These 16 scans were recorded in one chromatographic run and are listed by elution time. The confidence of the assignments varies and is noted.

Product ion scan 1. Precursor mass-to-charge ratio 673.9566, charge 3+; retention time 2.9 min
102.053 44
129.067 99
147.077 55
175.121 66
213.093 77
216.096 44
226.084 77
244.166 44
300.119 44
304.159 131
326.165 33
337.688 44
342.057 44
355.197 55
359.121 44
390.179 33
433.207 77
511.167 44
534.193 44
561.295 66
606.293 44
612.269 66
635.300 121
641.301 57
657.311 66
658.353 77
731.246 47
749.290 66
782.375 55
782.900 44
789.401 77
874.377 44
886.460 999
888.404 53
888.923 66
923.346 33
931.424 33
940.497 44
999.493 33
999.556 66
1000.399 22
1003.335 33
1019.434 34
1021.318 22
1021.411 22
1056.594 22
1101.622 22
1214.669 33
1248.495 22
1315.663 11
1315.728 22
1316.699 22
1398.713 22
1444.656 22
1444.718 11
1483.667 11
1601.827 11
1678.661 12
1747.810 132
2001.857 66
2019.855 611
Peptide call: SSS[Phospho]DTM[Oxidation]TNTLPDLKEER 45% / S[Phospho]SSDTM[Oxidation]TNTLPDLKEER 35% / SS[Phospho]SDTM[Oxidation]TNTLPDLKEER 15%
Too few site-determining ions to place the modification firmly.
Precursor neutral mass: 2018.848 Da
Fragment ions (top candidate): y7 = 886.460, precursor = 2019.855, y15-H3PO4 = 1747.810, y2 = 304.159, y3 = 433.207, y11 2+ = 658.353, y6 = 789.401, y8 = 999.556, y1 = 175.121, y4 = 561.295, precursor-H3PO4 3+ = 641.301, a2 = 147.077, y13 2+ = 782.375, b4-H3PO4 = 359.121, E immonium = 102.053, internal TN = 216.096, b16-H3PO4 2+ = 874.377, b9-H3PO4 = 923.346, b9 = 1021.318, b12-H3PO4 = 1248.495, y12-CH4SO = 1398.713, y11 = 1315.663, y12-H2O = 1444.718

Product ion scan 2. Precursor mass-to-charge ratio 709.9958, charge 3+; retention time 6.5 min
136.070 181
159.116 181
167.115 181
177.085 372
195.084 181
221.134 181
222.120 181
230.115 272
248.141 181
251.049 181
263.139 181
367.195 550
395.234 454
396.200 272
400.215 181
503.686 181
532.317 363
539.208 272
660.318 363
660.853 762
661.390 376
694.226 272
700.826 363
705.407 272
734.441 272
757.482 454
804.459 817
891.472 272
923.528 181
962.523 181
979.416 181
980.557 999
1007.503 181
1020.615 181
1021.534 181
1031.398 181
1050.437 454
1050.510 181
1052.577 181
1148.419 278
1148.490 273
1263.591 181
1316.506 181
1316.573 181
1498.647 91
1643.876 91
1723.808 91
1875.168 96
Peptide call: NSSHST[Phospho]PQSAAPAPTPVVAASA 40% / NSSHS[Phospho]TPQSAAPAPTPVVAASA 20% / NSS[Phospho]HSTPQSAAPAPTPVVAASA 15% / NS[Phospho]SHSTPQSAAPAPTPVVAASA 15%
Too few site-determining ions to place the modification firmly.
Precursor neutral mass: 2126.966 Da
Fragment ions (top candidate): y11 = 980.557, y2 = 177.085, b11 = 1148.419, y3-H2O = 230.115, b10 2+ = 539.208, b6 = 694.226, y5-H2O = 400.215, b9 2+ = 503.686, y11-H2O = 962.523, b10-H3PO4 = 979.416, b13 = 1316.506

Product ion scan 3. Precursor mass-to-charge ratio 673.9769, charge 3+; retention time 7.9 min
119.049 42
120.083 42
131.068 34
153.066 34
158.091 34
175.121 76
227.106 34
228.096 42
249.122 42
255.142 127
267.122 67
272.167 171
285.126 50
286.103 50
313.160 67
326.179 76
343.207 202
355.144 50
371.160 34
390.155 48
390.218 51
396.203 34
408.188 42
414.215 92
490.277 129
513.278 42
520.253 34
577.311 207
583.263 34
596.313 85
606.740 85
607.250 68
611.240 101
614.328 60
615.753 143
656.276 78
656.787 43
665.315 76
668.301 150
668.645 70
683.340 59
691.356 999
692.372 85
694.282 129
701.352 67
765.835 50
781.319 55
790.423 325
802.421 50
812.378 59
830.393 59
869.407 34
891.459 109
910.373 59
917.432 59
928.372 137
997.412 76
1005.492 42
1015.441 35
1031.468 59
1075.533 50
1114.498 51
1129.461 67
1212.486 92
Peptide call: RSS[Phospho]TVTSESNTVNSFAPR 45% / RS[Phospho]STVTSESNTVNSFAPR 35% / RSST[Phospho]VTSESNTVNSFAPR 15%
Too few site-determining ions to place the modification firmly.
Precursor neutral mass: 2018.909 Da
Fragment ions (top candidate): y6 = 691.356, y7 = 790.423, y5 = 577.311, y3 = 343.207, y2 = 272.167, precursor-NH3 3+ = 668.301, b11 2+ = 615.753, b8 = 928.372, y4 = 490.277, b6-H2O = 694.282, y2-NH3 = 255.142, y8 = 891.459, b11-H2O = 1212.486, b4-H3PO4 = 414.215, b11-H2O 2+ = 606.740, b12-H2O 2+ = 656.276, y3-NH3 = 326.179, y1 = 175.121, b9-H2O = 997.412, b11-NH3 2+ = 607.250, b3-H3PO4 = 313.160, b7-H3PO4 = 701.352, b10 = 1129.461, b6-H3PO4 = 614.328, b8-H3PO4 = 830.393, b8-H2O = 910.373, b9-H3PO4 = 917.432, b10-H3PO4 = 1031.468, b7-H2O = 781.319, b14 2+ = 765.835, y10-NH3 = 1075.533, b12-NH3 2+ = 656.787, y9 = 1005.492, F immonium = 120.083, b5-H3PO4 = 513.278, y1-NH3 = 158.091

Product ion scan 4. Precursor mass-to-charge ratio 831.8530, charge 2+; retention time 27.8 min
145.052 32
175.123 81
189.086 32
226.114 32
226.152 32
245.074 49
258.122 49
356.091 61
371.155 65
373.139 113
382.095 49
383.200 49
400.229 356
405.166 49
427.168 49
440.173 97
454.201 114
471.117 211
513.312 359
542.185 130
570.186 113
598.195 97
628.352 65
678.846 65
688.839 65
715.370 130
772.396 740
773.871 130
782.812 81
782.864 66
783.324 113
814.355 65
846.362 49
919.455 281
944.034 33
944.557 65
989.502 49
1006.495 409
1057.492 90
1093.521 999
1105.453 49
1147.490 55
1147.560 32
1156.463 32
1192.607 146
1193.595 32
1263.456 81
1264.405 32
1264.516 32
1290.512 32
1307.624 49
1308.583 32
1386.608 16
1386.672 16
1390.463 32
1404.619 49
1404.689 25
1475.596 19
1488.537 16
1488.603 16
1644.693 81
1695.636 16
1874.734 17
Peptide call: TSS[Phospho]DVSSFGSDLPQR 75% / TS[Phospho]SDVSSFGSDLPQR 10% / T[Phospho]SSDVSSFGSDLPQR 10%
Too few site-determining ions to place the modification firmly.
Precursor neutral mass: 1661.691 Da
Fragment ions (top candidate): y10 = 1093.521, y7 = 772.396, y9 = 1006.495, y4 = 513.312, y3 = 400.229, y8 = 919.455, b4 = 471.117, y11 = 1192.607, a5 = 542.185, y6 = 715.370, b4-H3PO4 = 373.139, b5 = 570.186, b12 = 1263.456, precursor-H3PO4 2+ = 782.864, y5 = 628.352, y13-H3PO4 2+ = 688.839, b3 = 356.091, y3-NH3 = 383.200, y12 = 1307.624, b2 = 189.086, b14 = 1488.603

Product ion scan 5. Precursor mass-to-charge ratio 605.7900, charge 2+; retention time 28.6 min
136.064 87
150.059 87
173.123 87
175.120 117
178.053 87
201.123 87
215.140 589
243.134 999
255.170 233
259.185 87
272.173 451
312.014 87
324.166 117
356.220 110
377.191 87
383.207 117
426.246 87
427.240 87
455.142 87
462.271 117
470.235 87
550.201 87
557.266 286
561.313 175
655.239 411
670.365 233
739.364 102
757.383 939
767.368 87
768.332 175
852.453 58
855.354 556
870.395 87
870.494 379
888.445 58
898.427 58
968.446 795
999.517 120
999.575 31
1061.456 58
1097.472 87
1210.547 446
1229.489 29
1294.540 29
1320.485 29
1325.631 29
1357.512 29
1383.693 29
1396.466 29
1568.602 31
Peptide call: IEISLSES[Phospho]PR 98%
Precursor neutral mass: 1209.565 Da
Residues the ladder does not order: S6-S8
Fragment ions: b2 = 243.134, y7-H3PO4 = 757.383, y8 = 968.446, a2 = 215.140, y7 = 855.354, y2 = 272.173, y5 = 655.239, y5-H3PO4 = 557.266, y6-H3PO4 = 670.365, y6 = 768.332, y9-H3PO4 = 999.517, y1 = 175.120, b3 = 356.220, internal IS = 201.123, y4-H3PO4 = 470.235, y4-H2O = 550.201, y9 = 1097.472

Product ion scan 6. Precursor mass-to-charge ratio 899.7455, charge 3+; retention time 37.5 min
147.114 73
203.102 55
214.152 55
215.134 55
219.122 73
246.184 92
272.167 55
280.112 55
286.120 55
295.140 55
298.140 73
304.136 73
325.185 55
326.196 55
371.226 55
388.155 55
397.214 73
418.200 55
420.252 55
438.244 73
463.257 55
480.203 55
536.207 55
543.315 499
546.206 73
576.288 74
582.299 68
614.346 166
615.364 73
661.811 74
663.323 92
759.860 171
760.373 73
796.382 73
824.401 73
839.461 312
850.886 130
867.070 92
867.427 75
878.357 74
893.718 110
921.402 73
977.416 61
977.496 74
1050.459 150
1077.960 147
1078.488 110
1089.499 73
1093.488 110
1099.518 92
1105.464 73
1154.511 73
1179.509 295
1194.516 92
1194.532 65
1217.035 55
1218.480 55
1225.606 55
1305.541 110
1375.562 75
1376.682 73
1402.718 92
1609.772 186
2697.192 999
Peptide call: AVISEYEEEEPVQTSS[Phospho]PQAPAEVK 70% / AVISEYEEEEPVQTS[Phospho]SPQAPAEVK 25%
Too few site-determining ions to place the modification firmly.
Precursor neutral mass: 2696.215 Da
Fragment ions (top candidate): y5 = 543.315, y8 = 839.461, b10 = 1179.509, y14 2+ = 759.860, y6 = 614.346, b9 = 1050.459, y10 = 1093.488, y2 = 246.184, b6 = 663.323, precursor-H3PO4 3+ = 867.070, y12 2+ = 661.811, y1 = 147.114, internal PAE = 298.140, y15 2+ = 824.401, b8 = 921.402, y11 = 1194.532, internal PVQ = 325.185, b4 = 371.226

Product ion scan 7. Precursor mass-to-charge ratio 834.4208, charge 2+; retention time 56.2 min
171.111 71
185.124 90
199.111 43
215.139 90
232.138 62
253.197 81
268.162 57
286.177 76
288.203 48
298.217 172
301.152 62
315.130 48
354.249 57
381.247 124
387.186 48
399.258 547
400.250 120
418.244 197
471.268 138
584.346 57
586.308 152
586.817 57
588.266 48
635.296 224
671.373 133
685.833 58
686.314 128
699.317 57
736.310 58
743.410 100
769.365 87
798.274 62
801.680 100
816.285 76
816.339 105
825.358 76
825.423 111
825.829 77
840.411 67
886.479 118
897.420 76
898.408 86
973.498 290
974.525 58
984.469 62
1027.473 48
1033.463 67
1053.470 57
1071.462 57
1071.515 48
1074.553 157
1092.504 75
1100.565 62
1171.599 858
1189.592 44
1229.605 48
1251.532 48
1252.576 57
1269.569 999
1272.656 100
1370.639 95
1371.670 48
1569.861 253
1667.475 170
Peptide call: LALTPTSSGASLGLS[Phospho]GR 98%
Precursor neutral mass: 1666.827 Da
Residues the ladder does not order: L1-L3, P5-S7, S11-S15, G16-R17
Fragment ions: y13 = 1269.569, y13-H3PO4 = 1171.599, b4 = 399.258, y11-H3PO4 = 973.498, y13 2+ = 635.296, b3 = 298.217, y12-H3PO4 = 1074.553, y13-H3PO4 2+ = 586.308, y5-H3PO4 = 471.268, y7-H3PO4 = 671.373, b4-H2O = 381.247, y10-H3PO4 = 886.479, precursor-H2O 2+ = 825.423, y14-H3PO4 = 1272.656, y14 = 1370.639, internal LT = 215.139, y7 = 769.365, internal ALT = 286.177, y9 = 897.420, y8 = 840.411, y2 = 232.138, y10 = 984.469, y14 2+ = 685.833, y6-H3PO4 = 584.346, y11-H2O = 1053.470, y13-NH3 = 1252.576, internal TPTS = 387.186

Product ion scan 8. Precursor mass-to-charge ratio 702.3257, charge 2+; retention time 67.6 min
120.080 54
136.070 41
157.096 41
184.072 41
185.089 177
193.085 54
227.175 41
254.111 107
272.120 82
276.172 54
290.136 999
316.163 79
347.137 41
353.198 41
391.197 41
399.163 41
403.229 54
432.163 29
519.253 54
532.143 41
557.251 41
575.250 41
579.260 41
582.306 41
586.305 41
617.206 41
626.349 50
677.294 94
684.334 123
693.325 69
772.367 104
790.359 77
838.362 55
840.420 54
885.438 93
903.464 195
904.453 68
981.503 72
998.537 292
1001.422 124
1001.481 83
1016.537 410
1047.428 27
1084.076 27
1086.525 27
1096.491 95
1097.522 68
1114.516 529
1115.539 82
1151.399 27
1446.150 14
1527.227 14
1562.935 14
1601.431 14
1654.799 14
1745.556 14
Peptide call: LLGSVS[Phospho]SNYLPSS 55% / LLGS[Phospho]VSSNYLPSS 30% / LLGSVSS[Phospho]NYLPSS 15%
Too few site-determining ions to place the modification firmly.
Precursor neutral mass: 1402.637 Da
Fragment ions (top candidate): y3 = 290.136, b10 = 1114.516, b10-H3PO4 = 1016.537, b9-H3PO4 = 903.464, b9 = 1001.422, b10-H2O = 1096.491, y3-H2O = 272.120, precursor-H2O 2+ = 693.325, b8 = 838.362, y2 = 193.085, b7-H3PO4 = 626.349, b2 = 227.175, internal NYL = 391.197, internal S[Phospho]SNY = 532.143, a10 = 1086.525

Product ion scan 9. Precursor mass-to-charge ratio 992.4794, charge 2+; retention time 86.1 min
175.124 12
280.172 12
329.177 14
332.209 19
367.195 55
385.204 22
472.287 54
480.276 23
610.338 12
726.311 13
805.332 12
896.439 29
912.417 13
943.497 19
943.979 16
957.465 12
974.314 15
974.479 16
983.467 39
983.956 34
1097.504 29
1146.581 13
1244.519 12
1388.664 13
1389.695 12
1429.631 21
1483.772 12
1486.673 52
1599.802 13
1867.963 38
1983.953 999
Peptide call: SPLSIGGQFSNGLSS[Phospho]PSLR 80% / SPLSIGGQFSNGLS[Phospho]SPSLR 15%
Too few site-determining ions to place the modification firmly.
Precursor neutral mass: 1982.944 Da
Fragment ions (top candidate): precursor = 1983.953, b4-H2O = 367.195, y4 = 472.287, y14 = 1486.673, precursor-H2O 2+ = 983.467, precursor-NH3 2+ = 983.956, y8 = 896.439, y10 = 1097.504, b5-H2O = 480.276, b4 = 385.204, y13 = 1429.631, precursor-H3PO4 2+ = 943.497, b10 = 974.479, y6 = 726.311, y11-H3PO4 = 1146.581, y14-H3PO4 = 1388.664, b10-NH3 = 957.465

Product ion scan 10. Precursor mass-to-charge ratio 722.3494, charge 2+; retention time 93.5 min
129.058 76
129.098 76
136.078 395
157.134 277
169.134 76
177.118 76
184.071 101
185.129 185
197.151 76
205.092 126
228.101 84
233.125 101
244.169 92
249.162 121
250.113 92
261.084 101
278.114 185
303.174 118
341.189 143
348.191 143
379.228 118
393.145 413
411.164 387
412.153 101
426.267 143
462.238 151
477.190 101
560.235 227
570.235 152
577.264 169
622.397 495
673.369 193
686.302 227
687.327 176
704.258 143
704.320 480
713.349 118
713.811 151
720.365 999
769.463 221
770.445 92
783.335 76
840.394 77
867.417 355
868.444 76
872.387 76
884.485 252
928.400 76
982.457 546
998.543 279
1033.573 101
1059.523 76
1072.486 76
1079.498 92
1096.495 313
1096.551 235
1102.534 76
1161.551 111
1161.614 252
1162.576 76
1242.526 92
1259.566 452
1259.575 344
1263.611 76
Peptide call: ALYNDFPVLS[Phospho]PK 99%
Precursor neutral mass: 1442.684 Da
Residues the ladder does not order: A1-L2, P7-L9, P11-K12
Fragment ions: y6 = 720.365, y8 = 982.457, y6-H3PO4 = 622.397, Y immonium = 136.078, y3 = 411.164, y10 = 1259.575, y9 = 1096.495, y9-H3PO4 = 998.543, a2 = 157.134, y10-H3PO4 = 1161.614, y8-H3PO4 = 884.485, b5-NH3 = 560.235, y7-H3PO4 = 769.463, precursor-H3PO4 2+ = 673.369, b2 = 185.129, internal YN = 278.114, b5 = 577.264, b4 = 462.238, b3 = 348.191, y4-H3PO4 = 426.267, precursor-H2O 2+ = 713.349, y9-NH3 = 1079.498, y10-NH3 = 1242.526, y2 = 244.169

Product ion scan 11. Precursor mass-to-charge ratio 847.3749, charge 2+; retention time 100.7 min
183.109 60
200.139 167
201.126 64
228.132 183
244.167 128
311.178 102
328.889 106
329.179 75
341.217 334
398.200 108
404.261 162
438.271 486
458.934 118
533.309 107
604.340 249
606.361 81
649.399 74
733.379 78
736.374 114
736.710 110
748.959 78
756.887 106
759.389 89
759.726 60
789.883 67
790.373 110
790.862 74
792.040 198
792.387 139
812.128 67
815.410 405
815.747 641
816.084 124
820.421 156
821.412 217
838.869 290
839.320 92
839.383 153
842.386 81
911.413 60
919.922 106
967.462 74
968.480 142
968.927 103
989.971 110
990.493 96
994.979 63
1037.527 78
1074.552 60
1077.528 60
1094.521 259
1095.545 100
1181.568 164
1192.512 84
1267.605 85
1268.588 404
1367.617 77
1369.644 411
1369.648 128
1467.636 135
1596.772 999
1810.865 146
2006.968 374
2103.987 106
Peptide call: NLTS[Phospho]SGSFSEAETRK 45% / NLTSSGS[Phospho]FSEAETRK 25% / NLTSS[Phospho]GSFSEAETRK 25%
Too few site-determining ions to place the modification firmly.
Precursor neutral mass: 1692.735 Da
Fragment ions (top candidate): precursor-NH3 2+ = 838.869, y10-NH3 = 1094.521, y5 = 604.340, b2 = 228.132, a2 = 200.139, y3 = 404.261, y7 = 820.421, b4-H3PO4 = 398.200, y4 = 533.309, y12-H3PO4 = 1267.605, b12-H3PO4 = 1192.512, y6 = 733.379, b3 = 329.179

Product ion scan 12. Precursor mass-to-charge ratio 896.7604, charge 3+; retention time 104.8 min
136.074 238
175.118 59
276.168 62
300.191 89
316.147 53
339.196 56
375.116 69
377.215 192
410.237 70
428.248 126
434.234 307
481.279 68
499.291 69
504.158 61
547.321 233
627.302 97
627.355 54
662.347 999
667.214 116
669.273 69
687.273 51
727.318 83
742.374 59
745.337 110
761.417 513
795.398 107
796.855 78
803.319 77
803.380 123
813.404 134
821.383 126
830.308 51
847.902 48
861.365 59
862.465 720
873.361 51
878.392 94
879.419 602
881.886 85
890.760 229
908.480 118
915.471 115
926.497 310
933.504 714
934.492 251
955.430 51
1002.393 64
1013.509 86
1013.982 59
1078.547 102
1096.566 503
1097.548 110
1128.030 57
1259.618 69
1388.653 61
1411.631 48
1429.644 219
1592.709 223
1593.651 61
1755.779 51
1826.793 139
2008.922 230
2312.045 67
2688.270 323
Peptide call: SIVGAAQDAISGDDEYYATVDLGTTR 99%
Precursor neutral mass: 2687.259 Da
Residues the ladder does not order: S1-V3, G4-A5, G12-D14
Fragment ions: y6 = 662.347, y8 = 862.465, y9 = 933.504, y7 = 761.417, y10 = 1096.566, precursor = 2688.270, b10 = 926.497, y4 = 434.234, Y immonium = 136.074, y5 = 547.321, b20-H2O = 2008.922, precursor-H2O 3+ = 890.760, b16 = 1592.709, b15 = 1429.644, y3 = 377.215, b18 = 1826.793, b9 = 813.404, b5 = 428.248, b10-H2O = 908.480, b9-H2O = 795.398, y10-H2O = 1078.547, b3 = 300.191, b11 = 1013.509, y16 2+ = 881.886, b5-H2O = 410.237, b6 = 499.291, y11 = 1259.618, internal SGDD = 375.116, b6-H2O = 481.279, b23 = 2312.045, y2 = 276.168, y12 = 1388.653, y1 = 175.118, b8 = 742.374, b7 = 627.355, b17 = 1755.779, b15-H2O = 1411.631

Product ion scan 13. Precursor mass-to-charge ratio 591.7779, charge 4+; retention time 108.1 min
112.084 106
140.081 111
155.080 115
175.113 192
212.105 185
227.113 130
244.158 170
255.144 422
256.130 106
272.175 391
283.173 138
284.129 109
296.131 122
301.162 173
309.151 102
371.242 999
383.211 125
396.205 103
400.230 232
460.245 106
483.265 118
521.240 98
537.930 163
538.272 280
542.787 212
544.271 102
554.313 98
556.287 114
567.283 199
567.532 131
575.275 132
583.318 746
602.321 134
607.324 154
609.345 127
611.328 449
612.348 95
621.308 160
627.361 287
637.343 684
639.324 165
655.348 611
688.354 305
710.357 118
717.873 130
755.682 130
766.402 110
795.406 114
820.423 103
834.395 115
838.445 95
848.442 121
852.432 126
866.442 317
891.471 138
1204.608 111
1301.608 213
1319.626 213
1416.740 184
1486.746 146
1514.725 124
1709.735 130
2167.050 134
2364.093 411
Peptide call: VGSRPGT[Phospho]PGGVSSRPQT[Phospho]PDVPR 70% / VGSRPGT[Phospho]PGGVSS[Phospho]RPQTPDVPR 15% / VGSRPGT[Phospho]PGGVS[Phospho]SRPQTPDVPR 5%
Too few site-determining ions to place the modification firmly.
Precursor neutral mass: 2363.082 Da
Fragment ions (top candidate): y3 = 371.242, y5 = 583.318, b7-H3PO4 = 637.343, y11-H3PO4 2+ = 611.328, y2-NH3 = 255.144, precursor = 2364.093, y2 = 272.175, b4 = 400.230, y11-H2O = 1301.608, y11 = 1319.626, precursor-H3PO4 4+ = 567.283, internal PGG = 212.105, internal GSR = 301.162, y8-H3PO4 = 891.471, y21-H3PO4 = 2167.050, precursor-H3PO4 4+ iso1 = 567.532, y14-H3PO4 2+ = 717.873, y21 3+ = 755.682, b4-NH3 = 383.211, y14-H2O = 1514.725, b10-H3PO4 = 848.442, y15-H3PO4 2+ = 766.402, b9-H3PO4 2+ = 396.205, b6 = 554.313

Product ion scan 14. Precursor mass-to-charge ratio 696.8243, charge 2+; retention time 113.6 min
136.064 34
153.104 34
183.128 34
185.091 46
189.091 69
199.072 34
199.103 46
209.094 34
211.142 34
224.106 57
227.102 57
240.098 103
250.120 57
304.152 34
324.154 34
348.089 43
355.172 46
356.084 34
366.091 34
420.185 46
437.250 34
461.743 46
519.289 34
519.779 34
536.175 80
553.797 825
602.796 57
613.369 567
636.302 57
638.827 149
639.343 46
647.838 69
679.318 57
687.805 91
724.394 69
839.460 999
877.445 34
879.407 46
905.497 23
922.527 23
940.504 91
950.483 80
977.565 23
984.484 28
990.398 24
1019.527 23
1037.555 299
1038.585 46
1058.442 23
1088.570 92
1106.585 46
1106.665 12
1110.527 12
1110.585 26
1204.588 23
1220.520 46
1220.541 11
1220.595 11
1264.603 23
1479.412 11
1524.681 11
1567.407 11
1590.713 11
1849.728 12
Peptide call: STS[Phospho]PTPEPLVER 90%
Precursor neutral mass: 1391.634 Da
Residues the ladder does not order: S1-T2, P6-E7, P8-R12
Fragment ions: y7 = 839.460, y10-H3PO4 2+ = 553.797, y5 = 613.369, y9 = 1037.555, precursor-H2O 2+ = 687.805, y8 = 940.504, b5-H2O = 536.175, precursor-H3PO4 2+ = 647.838, y6-H2O = 724.394, internal PE = 227.102, y10 2+ = 602.796, y10-H3PO4 = 1106.585, internal PL = 211.142, internal PEP = 324.154, b3 = 356.084, y9 2+ = 519.289

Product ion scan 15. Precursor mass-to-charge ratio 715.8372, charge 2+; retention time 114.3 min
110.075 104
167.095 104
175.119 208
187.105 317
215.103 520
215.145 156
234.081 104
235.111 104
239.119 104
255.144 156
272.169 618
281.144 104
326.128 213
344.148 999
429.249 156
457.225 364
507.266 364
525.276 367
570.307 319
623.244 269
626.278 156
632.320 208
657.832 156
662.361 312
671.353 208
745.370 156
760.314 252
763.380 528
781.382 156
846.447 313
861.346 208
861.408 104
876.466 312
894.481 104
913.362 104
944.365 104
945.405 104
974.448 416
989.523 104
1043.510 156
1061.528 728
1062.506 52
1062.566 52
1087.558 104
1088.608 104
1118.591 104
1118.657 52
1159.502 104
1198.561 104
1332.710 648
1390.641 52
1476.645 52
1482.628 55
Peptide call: DVEIITHPSS[Phospho]PR 95%
Precursor neutral mass: 1429.660 Da
Residues the ladder does not order: D1-V2, P8-S10
Fragment ions: b3 = 344.148, b10-H3PO4 = 1061.528, y2 = 272.169, y7-H3PO4 = 763.380, b2 = 215.103, y8 = 974.448, y5-H3PO4 = 525.276, b4 = 457.225, b5 = 570.307, a2 = 187.105, y8-H3PO4 = 876.466, y5 = 623.244, y6 = 760.314, y7 = 861.346, y1 = 175.119, b6 = 671.353, y2-NH3 = 255.144, y10-H3PO4 = 1118.591, b10 = 1159.502, y10-H2O = 1198.561

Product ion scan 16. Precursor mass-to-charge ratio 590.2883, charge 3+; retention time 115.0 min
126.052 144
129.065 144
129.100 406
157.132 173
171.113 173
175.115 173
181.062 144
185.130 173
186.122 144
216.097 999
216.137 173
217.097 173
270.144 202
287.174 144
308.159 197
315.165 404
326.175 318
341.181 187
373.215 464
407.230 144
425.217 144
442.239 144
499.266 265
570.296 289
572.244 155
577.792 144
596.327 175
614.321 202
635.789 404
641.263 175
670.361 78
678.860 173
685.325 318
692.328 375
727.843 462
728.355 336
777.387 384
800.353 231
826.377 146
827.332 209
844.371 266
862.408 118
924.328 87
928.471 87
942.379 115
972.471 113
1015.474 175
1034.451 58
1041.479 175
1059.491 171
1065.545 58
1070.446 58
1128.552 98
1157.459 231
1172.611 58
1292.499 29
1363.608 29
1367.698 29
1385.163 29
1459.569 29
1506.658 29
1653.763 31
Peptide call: TNVALLSKDDATS[Phospho]PTR 98%
Precursor neutral mass: 1767.843 Da
Residues the ladder does not order: T1-N2, L6-S7, K8-D9, D10-A11, T12-S13, P14-R16
Fragment ions: b2 = 216.097, y3 = 373.215, y13 2+ = 727.843, b3 = 315.165, y11 2+ = 635.789, y14 2+ = 777.387, y12 2+ = 692.328, y8-H3PO4 = 844.371, y7 = 827.332, y6-H3PO4 = 614.321, y5 = 641.263, internal AL-CO = 157.132, internal VA = 171.113, internal AL = 185.130, y13-H3PO4 2+ = 678.860, y10-H3PO4 = 1059.491, a3 = 287.174, y4-H3PO4 = 442.239, y9-H3PO4 = 972.471, y8-H2O = 924.328, y9 = 1070.446

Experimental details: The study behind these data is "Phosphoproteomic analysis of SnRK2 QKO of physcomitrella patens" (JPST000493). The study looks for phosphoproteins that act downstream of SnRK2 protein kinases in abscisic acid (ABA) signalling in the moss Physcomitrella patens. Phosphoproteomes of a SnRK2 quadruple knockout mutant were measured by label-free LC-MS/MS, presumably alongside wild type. Proteolysis: trypsin. Mass spectrometer used: TripleTOF 5600.